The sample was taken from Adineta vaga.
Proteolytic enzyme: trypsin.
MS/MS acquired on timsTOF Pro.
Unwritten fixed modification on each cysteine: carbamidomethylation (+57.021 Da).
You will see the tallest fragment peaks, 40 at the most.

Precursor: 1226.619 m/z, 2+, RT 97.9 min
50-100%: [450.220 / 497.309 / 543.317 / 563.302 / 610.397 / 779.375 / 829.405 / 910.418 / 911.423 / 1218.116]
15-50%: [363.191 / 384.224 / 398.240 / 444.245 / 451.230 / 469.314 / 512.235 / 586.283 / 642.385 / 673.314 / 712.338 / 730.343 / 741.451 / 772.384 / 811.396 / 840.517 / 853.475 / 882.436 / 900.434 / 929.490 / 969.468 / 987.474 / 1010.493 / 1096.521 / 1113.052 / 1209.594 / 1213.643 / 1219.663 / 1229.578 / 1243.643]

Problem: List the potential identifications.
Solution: NILGVINEENFLSVMSELSESK, high, 99%

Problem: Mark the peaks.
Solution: [(363.191, "y3 +ESK"), (450.220, "y4 +S"), (563.302, "y5 +L"), (779.375, "y7 +SE"), (910.418, "y8 +M"), (1096.521, "y10 +SV"), (1209.594, "y11 +L"), (1113.052, "y20(2+)"), (398.240, "b4"), (497.309, "b5 +V"), (610.397, "b6 +I"), (853.475, "b8 +NE"), (1243.643, "b11 +ENF"), (969.468, "y17-H2O(2+)"), (469.314, "a5"), (1218.116, "precursor-NH3(2+)"), (384.224, "internal-GVIN"), (911.423, "y8 M+1")]